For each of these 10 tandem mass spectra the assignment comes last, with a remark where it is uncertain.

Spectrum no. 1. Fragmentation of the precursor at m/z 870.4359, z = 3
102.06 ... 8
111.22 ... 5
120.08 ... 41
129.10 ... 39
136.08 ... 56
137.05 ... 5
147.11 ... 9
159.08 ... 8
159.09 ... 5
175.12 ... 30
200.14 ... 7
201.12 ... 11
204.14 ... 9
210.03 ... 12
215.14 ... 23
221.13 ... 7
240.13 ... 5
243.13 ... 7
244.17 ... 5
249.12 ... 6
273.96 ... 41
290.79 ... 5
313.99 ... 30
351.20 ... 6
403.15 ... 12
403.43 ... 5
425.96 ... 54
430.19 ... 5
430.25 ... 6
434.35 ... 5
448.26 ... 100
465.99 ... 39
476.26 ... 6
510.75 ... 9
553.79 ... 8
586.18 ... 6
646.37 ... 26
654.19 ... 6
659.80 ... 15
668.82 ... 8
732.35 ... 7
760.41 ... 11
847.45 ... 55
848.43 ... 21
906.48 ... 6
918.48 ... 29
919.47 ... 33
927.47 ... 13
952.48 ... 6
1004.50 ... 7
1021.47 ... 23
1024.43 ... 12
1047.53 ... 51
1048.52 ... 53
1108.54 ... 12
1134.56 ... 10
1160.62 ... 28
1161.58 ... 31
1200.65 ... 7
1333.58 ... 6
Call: IENHQGVQN[+0.9840]IDSIIEASNGIMVAR
Confidence: long shot
Other candidates: IEN[+0.9840]HQGVQNIDSIIEASNGIMVAR (long shot); IENHQGVQ[+0.9840]NIDSIIEASNGIMVAR (long shot); IENHQ[+0.9840]GVQNIDSIIEASNGIMVAR (long shot)
Precursor neutral mass: 2608.286 Da
Assignments (first sequence):
102.06 ... 8 "imm E"
111.22 ... 5 "n/a"
120.08 ... 41 "n/a"
129.10 ... 39 "n/a"
136.08 ... 56 "n/a"
137.05 ... 5 "n/a"
147.11 ... 9 "n/a"
159.08 ... 8 "n/a"
159.09 ... 5 "n/a"
175.12 ... 30 "y1"
200.14 ... 7 "n/a"
201.12 ... 11 "n/a"
204.14 ... 9 "n/a"
210.03 ... 12 "n/a"
215.14 ... 23 "a2"
221.13 ... 7 "n/a"
240.13 ... 5 "n/a"
243.13 ... 7 "b2"
244.17 ... 5 "n/a"
249.12 ... 6 "n/a"
273.96 ... 41 "n/a"
290.79 ... 5 "n/a"
313.99 ... 30 "n/a"
351.20 ... 6 "n/a"
403.15 ... 12 "n/a"
403.43 ... 5 "n/a"
425.96 ... 54 "n/a"
430.19 ... 5 "n/a"
430.25 ... 6 "n/a"
434.35 ... 5 "n/a"
448.26 ... 100 "n/a"
465.99 ... 39 "n/a"
476.26 ... 6 "y4"
510.75 ... 9 "n/a"
553.79 ... 8 "n/a"
586.18 ... 6 "n/a"
646.37 ... 26 "y6"
654.19 ... 6 "n/a"
659.80 ... 15 "b12-H2O^2+"
668.82 ... 8 "n/a"
732.35 ... 7 "n/a"
760.41 ... 11 "y7"
847.45 ... 55 "y8"
848.43 ... 21 "n/a"
906.48 ... 6 "n/a"
918.48 ... 29 "y9"
919.47 ... 33 "n/a"
927.47 ... 13 "n/a"
952.48 ... 6 "n/a"
1004.50 ... 7 "n/a"
1021.47 ... 23 "b9"
1024.43 ... 12 "n/a"
1047.53 ... 51 "y10"
1048.52 ... 53 "n/a"
1108.54 ... 12 "n/a"
1134.56 ... 10 "b10"
1160.62 ... 28 "y11"
1161.58 ... 31 "n/a"
1200.65 ... 7 "n/a"
1333.58 ... 6 "n/a"

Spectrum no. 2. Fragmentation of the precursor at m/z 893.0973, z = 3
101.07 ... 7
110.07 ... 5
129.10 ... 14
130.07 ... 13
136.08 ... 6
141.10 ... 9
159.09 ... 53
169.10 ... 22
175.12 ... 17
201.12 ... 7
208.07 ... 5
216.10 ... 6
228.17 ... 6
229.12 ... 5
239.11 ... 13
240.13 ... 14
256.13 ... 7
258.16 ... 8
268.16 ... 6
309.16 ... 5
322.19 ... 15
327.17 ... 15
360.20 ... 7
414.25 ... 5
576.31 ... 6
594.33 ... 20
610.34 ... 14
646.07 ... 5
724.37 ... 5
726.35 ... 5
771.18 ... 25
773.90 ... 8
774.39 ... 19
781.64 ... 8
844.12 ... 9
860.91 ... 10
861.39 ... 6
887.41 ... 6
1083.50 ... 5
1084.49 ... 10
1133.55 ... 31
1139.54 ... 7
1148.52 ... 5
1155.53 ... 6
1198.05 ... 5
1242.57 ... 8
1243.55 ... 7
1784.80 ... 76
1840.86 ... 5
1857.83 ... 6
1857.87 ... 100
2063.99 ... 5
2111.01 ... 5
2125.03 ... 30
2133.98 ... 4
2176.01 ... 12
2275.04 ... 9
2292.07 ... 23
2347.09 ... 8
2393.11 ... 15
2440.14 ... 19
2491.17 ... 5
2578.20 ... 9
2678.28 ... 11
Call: unknown
Precursor neutral mass: 2676.270 Da

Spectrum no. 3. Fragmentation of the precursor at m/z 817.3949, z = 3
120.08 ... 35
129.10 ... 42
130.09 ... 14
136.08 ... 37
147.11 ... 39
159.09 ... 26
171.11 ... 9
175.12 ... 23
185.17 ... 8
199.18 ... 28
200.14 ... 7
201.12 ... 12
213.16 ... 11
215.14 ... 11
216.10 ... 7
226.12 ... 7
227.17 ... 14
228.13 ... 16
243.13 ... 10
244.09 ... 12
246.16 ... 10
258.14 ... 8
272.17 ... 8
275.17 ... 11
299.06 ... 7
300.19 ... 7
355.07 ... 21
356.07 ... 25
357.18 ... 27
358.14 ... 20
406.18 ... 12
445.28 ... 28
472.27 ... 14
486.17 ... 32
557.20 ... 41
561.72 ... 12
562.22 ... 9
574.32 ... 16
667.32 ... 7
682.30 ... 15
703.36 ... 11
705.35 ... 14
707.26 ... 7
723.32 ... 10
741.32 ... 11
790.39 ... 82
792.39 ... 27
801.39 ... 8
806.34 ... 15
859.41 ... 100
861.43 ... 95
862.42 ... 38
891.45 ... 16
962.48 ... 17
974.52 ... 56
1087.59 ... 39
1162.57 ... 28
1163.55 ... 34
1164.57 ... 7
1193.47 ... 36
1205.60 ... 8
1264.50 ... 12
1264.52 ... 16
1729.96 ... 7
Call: unidentified
Precursor neutral mass: 2449.163 Da

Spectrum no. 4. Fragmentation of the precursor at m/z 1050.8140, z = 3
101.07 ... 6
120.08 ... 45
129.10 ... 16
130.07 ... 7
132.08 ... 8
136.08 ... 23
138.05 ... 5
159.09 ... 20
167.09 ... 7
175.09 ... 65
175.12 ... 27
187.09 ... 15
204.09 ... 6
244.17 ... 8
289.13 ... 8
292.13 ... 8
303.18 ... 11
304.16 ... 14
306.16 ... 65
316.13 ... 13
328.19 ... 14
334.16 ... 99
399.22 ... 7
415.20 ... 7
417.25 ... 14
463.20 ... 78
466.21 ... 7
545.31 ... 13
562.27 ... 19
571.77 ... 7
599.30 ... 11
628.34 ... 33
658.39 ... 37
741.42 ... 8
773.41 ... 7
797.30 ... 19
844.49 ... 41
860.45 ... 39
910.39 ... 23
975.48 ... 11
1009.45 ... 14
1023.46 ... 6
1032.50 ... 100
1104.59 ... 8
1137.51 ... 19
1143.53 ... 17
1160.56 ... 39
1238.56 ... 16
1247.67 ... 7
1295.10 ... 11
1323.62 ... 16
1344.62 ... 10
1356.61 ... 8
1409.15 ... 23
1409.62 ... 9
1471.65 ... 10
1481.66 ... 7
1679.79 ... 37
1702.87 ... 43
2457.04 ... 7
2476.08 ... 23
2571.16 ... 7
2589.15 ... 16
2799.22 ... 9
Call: FWEVISDEH[+57.0215]GVDPTGTYQGDSDLQLER
Confidence: likely
Other candidates: FWEVISDE[+57.0215]HGVDPTGTYQGDSDLQLER (long shot)
Precursor neutral mass: 3149.420 Da
Assignments (first sequence):
101.07 ... 6 "imm Q"
120.08 ... 45 "imm F"
129.10 ... 16 "n/a"
130.07 ... 7 "n/a"
132.08 ... 8 "n/a"
136.08 ... 23 "imm Y"
138.05 ... 5 "n/a"
159.09 ... 20 "imm W"
167.09 ... 7 "n/a"
175.09 ... 65 "n/a"
175.12 ... 27 "y1"
187.09 ... 15 "n/a"
204.09 ... 6 "n/a"
244.17 ... 8 "n/a"
289.13 ... 8 "n/a"
292.13 ... 8 "int(YQ)"
303.18 ... 11 "n/a"
304.16 ... 14 "y2"
306.16 ... 65 "a2"
316.13 ... 13 "int(WE)"
328.19 ... 14 "n/a"
334.16 ... 99 "b2"
399.22 ... 7 "n/a"
415.20 ... 7 "int(WEV)"
417.25 ... 14 "y3"
463.20 ... 78 "b3"
466.21 ... 7 "int(H[+57.0215]GVD)"
545.31 ... 13 "y4"
562.27 ... 19 "b4"
571.77 ... 7 "y10-H2O^2+"
599.30 ... 11 "n/a"
628.34 ... 33 "n/a"
658.39 ... 37 "y5"
741.42 ... 8 "n/a"
773.41 ... 7 "y6"
797.30 ... 19 "n/a"
844.49 ... 41 "n/a"
860.45 ... 39 "y7"
910.39 ... 23 "n/a"
975.48 ... 11 "y8"
1009.45 ... 14 "n/a"
1023.46 ... 6 "n/a"
1032.50 ... 100 "y9"
1104.59 ... 8 "n/a"
1137.51 ... 19 "y20^2+"
1143.53 ... 17 "y10-NH3"
1160.56 ... 39 "y10"
1238.56 ... 16 "y22^2+"
1247.67 ... 7 "n/a"
1295.10 ... 11 "y23^2+"
1323.62 ... 16 "y11"
1344.62 ... 10 "y24^2+"
1356.61 ... 8 "b11"
1409.15 ... 23 "y25^2+"
1409.62 ... 9 "n/a"
1471.65 ... 10 "b12"
1481.66 ... 7 "n/a"
1679.79 ... 37 "y15"
1702.87 ... 43 "n/a"
2457.04 ... 7 "n/a"
2476.08 ... 23 "y22"
2571.16 ... 7 "y23-H2O"
2589.15 ... 16 "y23"
2799.22 ... 9 "n/a"

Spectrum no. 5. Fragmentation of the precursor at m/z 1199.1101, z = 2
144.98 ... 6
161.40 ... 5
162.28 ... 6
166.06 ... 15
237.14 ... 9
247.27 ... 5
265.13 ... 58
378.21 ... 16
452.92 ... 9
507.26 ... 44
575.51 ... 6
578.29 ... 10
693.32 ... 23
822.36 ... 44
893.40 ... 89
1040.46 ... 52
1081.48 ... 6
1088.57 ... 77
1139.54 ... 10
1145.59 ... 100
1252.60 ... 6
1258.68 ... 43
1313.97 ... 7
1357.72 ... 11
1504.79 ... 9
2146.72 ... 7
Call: [+27.9949]-HVLEADEAFVLGPPPASTSYLR
Confidence: very likely
Other candidates: none close
Modified residues: formylation on the N-terminus; Error: +1.8 ppm; Matched intensity: 88%; Cleavages seen: 12 of 21; Precursor neutral mass: 2396.206 Da
Assignments:
144.98 ... 6 "n/a"
161.40 ... 5 "n/a"
162.28 ... 6 "n/a"
166.06 ... 15 "b1"
237.14 ... 9 "a2"
247.27 ... 5 "n/a"
265.13 ... 58 "b2"
378.21 ... 16 "b3"
452.92 ... 9 "n/a"
507.26 ... 44 "b4"
575.51 ... 6 "n/a"
578.29 ... 10 "b5"
693.32 ... 23 "b6"
822.36 ... 44 "b7"
893.40 ... 89 "b8"
1040.46 ... 52 "b9"
1081.48 ... 6 "n/a"
1088.57 ... 77 "y10"
1139.54 ... 10 "b10"
1145.59 ... 100 "y11"
1252.60 ... 6 "n/a"
1258.68 ... 43 "y12"
1313.97 ... 7 "n/a"
1357.72 ... 11 "n/a"
1504.79 ... 9 "n/a"
2146.72 ... 7 "n/a"

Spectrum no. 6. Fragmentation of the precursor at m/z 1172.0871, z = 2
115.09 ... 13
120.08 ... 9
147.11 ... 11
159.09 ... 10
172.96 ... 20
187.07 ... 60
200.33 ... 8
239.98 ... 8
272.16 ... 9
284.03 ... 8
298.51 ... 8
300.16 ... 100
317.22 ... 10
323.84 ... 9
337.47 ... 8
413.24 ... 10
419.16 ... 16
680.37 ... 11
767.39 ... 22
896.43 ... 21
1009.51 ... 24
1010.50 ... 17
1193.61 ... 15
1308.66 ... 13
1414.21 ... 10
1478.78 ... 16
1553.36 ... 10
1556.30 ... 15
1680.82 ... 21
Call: DALLSYSN[+0.9840]GIDALLESDTFGLK
Confidence: very likely
Other candidates: none close
Modified residues: deamidation on N8; Error: +2.9 ppm; Matched intensity: 66%; Cleavages seen: 12 of 21; Precursor neutral mass: 2342.160 Da
Assignments:
115.09 ... 13 "n/a"
120.08 ... 9 "imm F"
147.11 ... 11 "y1"
159.09 ... 10 "n/a"
172.96 ... 20 "n/a"
187.07 ... 60 "b2"
200.33 ... 8 "n/a"
239.98 ... 8 "n/a"
272.16 ... 9 "a3"
284.03 ... 8 "n/a"
298.51 ... 8 "n/a"
300.16 ... 100 "b3"
317.22 ... 10 "y3"
323.84 ... 9 "n/a"
337.47 ... 8 "n/a"
413.24 ... 10 "b4"
419.16 ... 16 "n/a"
680.37 ... 11 "y6"
767.39 ... 22 "y7"
896.43 ... 21 "y8"
1009.51 ... 24 "y9"
1010.50 ... 17 "n/a"
1193.61 ... 15 "n/a"
1308.66 ... 13 "y12"
1414.21 ... 10 "n/a"
1478.78 ... 16 "y14"
1553.36 ... 10 "n/a"
1556.30 ... 15 "n/a"
1680.82 ... 21 "y16"

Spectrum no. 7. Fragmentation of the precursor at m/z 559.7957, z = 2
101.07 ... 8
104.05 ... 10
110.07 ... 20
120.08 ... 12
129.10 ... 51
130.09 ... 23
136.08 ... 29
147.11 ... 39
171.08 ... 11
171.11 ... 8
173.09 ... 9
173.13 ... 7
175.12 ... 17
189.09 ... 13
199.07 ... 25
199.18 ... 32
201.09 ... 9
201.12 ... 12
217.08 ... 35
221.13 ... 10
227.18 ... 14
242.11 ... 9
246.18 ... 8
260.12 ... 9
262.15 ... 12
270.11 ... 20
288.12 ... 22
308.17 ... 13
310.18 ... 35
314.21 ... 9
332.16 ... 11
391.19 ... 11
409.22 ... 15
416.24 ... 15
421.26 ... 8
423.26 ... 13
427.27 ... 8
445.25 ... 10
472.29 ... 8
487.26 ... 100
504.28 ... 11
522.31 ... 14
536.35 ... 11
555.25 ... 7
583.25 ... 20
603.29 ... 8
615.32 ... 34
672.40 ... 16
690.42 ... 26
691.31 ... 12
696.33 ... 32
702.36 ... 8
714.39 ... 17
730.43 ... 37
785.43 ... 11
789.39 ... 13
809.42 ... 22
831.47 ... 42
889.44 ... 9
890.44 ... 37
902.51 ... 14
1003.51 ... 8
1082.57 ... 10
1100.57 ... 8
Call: [+27.9949]-STATGHLIYK
Confidence: toss-up
Other candidates: S[+27.9949]TATGHLIYK (long shot); ST[+27.9949]ATGHLIYK (long shot)
Precursor neutral mass: 1117.577 Da
Assignments (first sequence):
101.07 ... 8 "n/a"
104.05 ... 10 "n/a"
110.07 ... 20 "imm H"
120.08 ... 12 "n/a"
129.10 ... 51 "y1-H2O"
130.09 ... 23 "y1-NH3"
136.08 ... 29 "imm Y"
147.11 ... 39 "y1"
171.08 ... 11 "n/a"
171.11 ... 8 "n/a"
173.09 ... 9 "int(TA)"
173.13 ... 7 "n/a"
175.12 ... 17 "n/a"
189.09 ... 13 "a2"
199.07 ... 25 "b2-H2O"
199.18 ... 32 "int(LI-CO)"
201.09 ... 9 "n/a"
201.12 ... 12 "n/a"
217.08 ... 35 "b2"
221.13 ... 10 "n/a"
227.18 ... 14 "int(LI)"
242.11 ... 9 "n/a"
246.18 ... 8 "n/a"
260.12 ... 9 "a3"
262.15 ... 12 "n/a"
270.11 ... 20 "b3-H2O"
288.12 ... 22 "b3"
308.17 ... 13 "int(GHL)"
310.18 ... 35 "y2"
314.21 ... 9 "n/a"
332.16 ... 11 "n/a"
391.19 ... 11 "n/a"
409.22 ... 15 "int(TGHL)"
416.24 ... 15 "y7^2+"
421.26 ... 8 "int(GHLI)"
423.26 ... 13 "y3"
427.27 ... 8 "n/a"
445.25 ... 10 "n/a"
472.29 ... 8 "n/a"
487.26 ... 100 "n/a"
504.28 ... 11 "n/a"
522.31 ... 14 "n/a"
536.35 ... 11 "y4"
555.25 ... 7 "a6"
583.25 ... 20 "b6"
603.29 ... 8 "n/a"
615.32 ... 34 "n/a"
672.40 ... 16 "n/a"
690.42 ... 26 "n/a"
691.31 ... 12 "n/a"
696.33 ... 32 "b7"
702.36 ... 8 "n/a"
714.39 ... 17 "n/a"
730.43 ... 37 "y6"
785.43 ... 11 "n/a"
789.39 ... 13 "n/a"
809.42 ... 22 "b8"
831.47 ... 42 "y7"
889.44 ... 9 "n/a"
890.44 ... 37 "n/a"
902.51 ... 14 "y8"
1003.51 ... 8 "n/a"
1082.57 ... 10 "n/a"
1100.57 ... 8 "n/a"

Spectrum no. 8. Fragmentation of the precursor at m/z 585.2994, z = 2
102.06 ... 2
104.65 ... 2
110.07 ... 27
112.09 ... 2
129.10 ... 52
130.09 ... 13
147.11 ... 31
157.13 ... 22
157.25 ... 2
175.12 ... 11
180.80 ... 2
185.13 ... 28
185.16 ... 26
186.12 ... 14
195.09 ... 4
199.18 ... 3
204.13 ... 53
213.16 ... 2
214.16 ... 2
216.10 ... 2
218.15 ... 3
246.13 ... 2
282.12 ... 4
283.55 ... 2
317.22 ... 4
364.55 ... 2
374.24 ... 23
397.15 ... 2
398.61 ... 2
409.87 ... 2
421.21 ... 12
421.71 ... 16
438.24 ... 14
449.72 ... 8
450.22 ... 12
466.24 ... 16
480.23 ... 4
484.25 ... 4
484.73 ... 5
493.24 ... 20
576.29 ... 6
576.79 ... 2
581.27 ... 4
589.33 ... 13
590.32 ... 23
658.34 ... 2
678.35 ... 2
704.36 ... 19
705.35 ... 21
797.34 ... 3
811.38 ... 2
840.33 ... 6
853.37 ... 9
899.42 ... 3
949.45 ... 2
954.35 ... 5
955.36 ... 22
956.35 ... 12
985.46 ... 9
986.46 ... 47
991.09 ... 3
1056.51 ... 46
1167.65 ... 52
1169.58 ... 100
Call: LASGHN[+0.9840]TNGLGK
Confidence: likely
Other candidates: LASGHNTN[+0.9840]GLGK (long shot)
Precursor neutral mass: 1168.584 Da
Assignments (first sequence):
102.06 ... 2 "n/a"
104.65 ... 2 "n/a"
110.07 ... 27 "imm H"
112.09 ... 2 "n/a"
129.10 ... 52 "y1-H2O"
130.09 ... 13 "y1-NH3"
147.11 ... 31 "y1"
157.13 ... 22 "a2"
157.25 ... 2 "n/a"
175.12 ... 11 "n/a"
180.80 ... 2 "n/a"
185.13 ... 28 "b2"
185.16 ... 26 "n/a"
186.12 ... 14 "y2-H2O"
195.09 ... 4 "int(GH)"
199.18 ... 3 "n/a"
204.13 ... 53 "y2"
213.16 ... 2 "n/a"
214.16 ... 2 "n/a"
216.10 ... 2 "int(TN)"
218.15 ... 3 "n/a"
246.13 ... 2 "n/a"
282.12 ... 4 "int(SGH)"
283.55 ... 2 "n/a"
317.22 ... 4 "y3"
364.55 ... 2 "n/a"
374.24 ... 23 "y4"
397.15 ... 2 "n/a"
398.61 ... 2 "n/a"
409.87 ... 2 "n/a"
421.21 ... 12 "y8^2+"
421.71 ... 16 "n/a"
438.24 ... 14 "a5"
449.72 ... 8 "y9^2+"
450.22 ... 12 "n/a"
466.24 ... 16 "b5"
480.23 ... 4 "n/a"
484.25 ... 4 "n/a"
484.73 ... 5 "y10-NH3^2+"
493.24 ... 20 "y10^2+"
576.29 ... 6 "precursor-H2O^2+"
576.79 ... 2 "precursor-NH3^2+"
581.27 ... 4 "b6"
589.33 ... 13 "y6"
590.32 ... 23 "n/a"
658.34 ... 2 "n/a"
678.35 ... 2 "n/a"
704.36 ... 19 "y7"
705.35 ... 21 "n/a"
797.34 ... 3 "n/a"
811.38 ... 2 "n/a"
840.33 ... 6 "n/a"
853.37 ... 9 "b9"
899.42 ... 3 "n/a"
949.45 ... 2 "b10-NH3"
954.35 ... 5 "n/a"
955.36 ... 22 "n/a"
956.35 ... 12 "n/a"
985.46 ... 9 "y10"
986.46 ... 47 "n/a"
991.09 ... 3 "n/a"
1056.51 ... 46 "y11"
1167.65 ... 52 "n/a"
1169.58 ... 100 "precursor"

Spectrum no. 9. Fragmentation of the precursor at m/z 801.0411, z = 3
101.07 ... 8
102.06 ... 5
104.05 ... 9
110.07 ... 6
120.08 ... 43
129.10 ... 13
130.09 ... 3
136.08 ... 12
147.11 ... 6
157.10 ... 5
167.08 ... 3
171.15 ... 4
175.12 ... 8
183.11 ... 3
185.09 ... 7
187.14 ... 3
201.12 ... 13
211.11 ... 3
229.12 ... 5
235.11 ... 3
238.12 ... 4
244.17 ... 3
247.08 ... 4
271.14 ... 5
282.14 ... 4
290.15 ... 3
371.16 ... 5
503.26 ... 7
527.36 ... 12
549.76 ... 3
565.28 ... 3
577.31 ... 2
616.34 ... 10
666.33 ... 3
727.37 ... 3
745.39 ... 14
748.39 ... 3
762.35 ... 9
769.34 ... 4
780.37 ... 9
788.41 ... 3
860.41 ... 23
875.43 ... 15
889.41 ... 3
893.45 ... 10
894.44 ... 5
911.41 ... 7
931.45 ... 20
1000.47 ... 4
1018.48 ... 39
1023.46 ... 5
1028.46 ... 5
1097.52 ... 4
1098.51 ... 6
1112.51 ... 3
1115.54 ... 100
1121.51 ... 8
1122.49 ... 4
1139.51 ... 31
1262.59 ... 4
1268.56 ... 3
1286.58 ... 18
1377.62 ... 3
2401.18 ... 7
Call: EVAAGHTNIMDFPSADEIRVND
Confidence: near certain
Other candidates: none close
Modified residues: none; Error: -0.0 ppm; Matched intensity: 77%; Cleavages seen: 14 of 21; Precursor neutral mass: 2400.101 Da; Cleavage: one end was not made by the enzyme
Assignments:
101.07 ... 8 "n/a"
102.06 ... 5 "a1"
104.05 ... 9 "imm M"
110.07 ... 6 "imm H"
120.08 ... 43 "imm F"
129.10 ... 13 "n/a"
130.09 ... 3 "n/a"
136.08 ... 12 "n/a"
147.11 ... 6 "n/a"
157.10 ... 5 "int(PS-CO)"
167.08 ... 3 "int(PS-H2O)"
171.15 ... 4 "n/a"
175.12 ... 8 "n/a"
183.11 ... 3 "n/a"
185.09 ... 7 "int(PS)"
187.14 ... 3 "n/a"
201.12 ... 13 "a2"
211.11 ... 3 "b2-H2O"
229.12 ... 5 "b2"
235.11 ... 3 "n/a"
238.12 ... 4 "n/a"
244.17 ... 3 "n/a"
247.08 ... 4 "int(MD)"
271.14 ... 5 "n/a"
282.14 ... 4 "b3-H2O"
290.15 ... 3 "n/a"
371.16 ... 5 "int(PSAD)"
503.26 ... 7 "y4"
527.36 ... 12 "n/a"
549.76 ... 3 "y10-NH3^2+"
565.28 ... 3 "b6"
577.31 ... 2 "n/a"
616.34 ... 10 "y5"
666.33 ... 3 "b7"
727.37 ... 3 "y6-H2O"
745.39 ... 14 "y6"
748.39 ... 3 "n/a"
762.35 ... 9 "b8-H2O"
769.34 ... 4 "n/a"
780.37 ... 9 "b8"
788.41 ... 3 "n/a"
860.41 ... 23 "y7"
875.43 ... 15 "b9-H2O"
889.41 ... 3 "n/a"
893.45 ... 10 "b9"
894.44 ... 5 "n/a"
911.41 ... 7 "n/a"
931.45 ... 20 "y8"
1000.47 ... 4 "y9-H2O"
1018.48 ... 39 "y9"
1023.46 ... 5 "n/a"
1028.46 ... 5 "n/a"
1097.52 ... 4 "y10-H2O"
1098.51 ... 6 "y10-NH3"
1112.51 ... 3 "n/a"
1115.54 ... 100 "y10"
1121.51 ... 8 "b11-H2O"
1122.49 ... 4 "b11-NH3"
1139.51 ... 31 "b11"
1262.59 ... 4 "y11"
1268.56 ... 3 "b12-H2O"
1286.58 ... 18 "b12"
1377.62 ... 3 "y12"
2401.18 ... 7 "n/a"

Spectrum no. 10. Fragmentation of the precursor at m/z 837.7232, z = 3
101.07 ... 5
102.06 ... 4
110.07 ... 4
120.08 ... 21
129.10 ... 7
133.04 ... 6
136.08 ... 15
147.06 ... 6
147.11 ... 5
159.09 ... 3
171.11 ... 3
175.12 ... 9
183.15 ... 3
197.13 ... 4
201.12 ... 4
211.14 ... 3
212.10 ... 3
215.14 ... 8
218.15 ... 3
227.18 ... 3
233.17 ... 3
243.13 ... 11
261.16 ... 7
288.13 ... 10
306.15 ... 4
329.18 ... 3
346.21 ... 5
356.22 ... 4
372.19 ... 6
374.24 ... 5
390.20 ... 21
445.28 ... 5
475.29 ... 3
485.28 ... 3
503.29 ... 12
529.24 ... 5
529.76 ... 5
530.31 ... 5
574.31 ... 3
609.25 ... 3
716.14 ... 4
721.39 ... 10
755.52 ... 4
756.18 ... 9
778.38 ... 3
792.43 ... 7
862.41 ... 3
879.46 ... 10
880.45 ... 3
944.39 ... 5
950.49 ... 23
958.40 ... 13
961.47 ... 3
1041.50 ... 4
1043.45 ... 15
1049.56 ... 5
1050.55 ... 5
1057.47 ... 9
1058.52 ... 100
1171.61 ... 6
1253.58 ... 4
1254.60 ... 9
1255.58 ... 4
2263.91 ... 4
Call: IPM[+15.9949]C[+57.0215]PE[+14.0157]EAVC[+57.0215]SSAVASAFEVQAK
Confidence: toss-up
Other candidates: IPM[+15.9949]C[+57.0215]PEE[+14.0157]AVC[+57.0215]SSAVASAFEVQAK (toss-up)
Precursor neutral mass: 2510.148 Da
Assignments (first sequence):
101.07 ... 5 "imm Q"
102.06 ... 4 "imm E"
110.07 ... 4 "n/a"
120.08 ... 21 "imm F"
129.10 ... 7 "y1-H2O"
133.04 ... 6 "imm C(cam)"
136.08 ... 15 "n/a"
147.06 ... 6 "n/a"
147.11 ... 5 "y1"
159.09 ... 3 "n/a"
171.11 ... 3 "n/a"
175.12 ... 9 "n/a"
183.15 ... 3 "a2"
197.13 ... 4 "n/a"
201.12 ... 4 "y2-NH3"
211.14 ... 3 "b2"
212.10 ... 3 "n/a"
215.14 ... 8 "n/a"
218.15 ... 3 "y2"
227.18 ... 3 "n/a"
233.17 ... 3 "n/a"
243.13 ... 11 "n/a"
261.16 ... 7 "n/a"
288.13 ... 10 "int(SAF-H2O)"
306.15 ... 4 "int(SAF)"
329.18 ... 3 "y3-NH3"
346.21 ... 5 "y3"
356.22 ... 4 "n/a"
372.19 ... 6 "n/a"
374.24 ... 5 "n/a"
390.20 ... 21 "n/a"
445.28 ... 5 "y4"
475.29 ... 3 "n/a"
485.28 ... 3 "n/a"
503.29 ... 12 "n/a"
529.24 ... 5 "n/a"
529.76 ... 5 "n/a"
530.31 ... 5 "n/a"
574.31 ... 3 "y5"
609.25 ... 3 "n/a"
716.14 ... 4 "n/a"
721.39 ... 10 "y6"
755.52 ... 4 "n/a"
756.18 ... 9 "n/a"
778.38 ... 3 "n/a"
792.43 ... 7 "y7"
862.41 ... 3 "n/a"
879.46 ... 10 "y8"
880.45 ... 3 "n/a"
944.39 ... 5 "n/a"
950.49 ... 23 "y9"
958.40 ... 13 "b8"
961.47 ... 3 "n/a"
1041.50 ... 4 "n/a"
1043.45 ... 15 "n/a"
1049.56 ... 5 "y10"
1050.55 ... 5 "n/a"
1057.47 ... 9 "b9"
1058.52 ... 100 "n/a"
1171.61 ... 6 "n/a"
1253.58 ... 4 "n/a"
1254.60 ... 9 "n/a"
1255.58 ... 4 "n/a"
2263.91 ... 4 "n/a"

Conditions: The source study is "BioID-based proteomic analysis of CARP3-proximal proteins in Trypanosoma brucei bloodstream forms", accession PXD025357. The sample was taken from Trypanosoma brucei. The digesting enzyme was trypsin. MS instrument: Q Exactive. Fragment m/z values are singly charged equivalents where a charge could be assigned, and as recorded otherwise.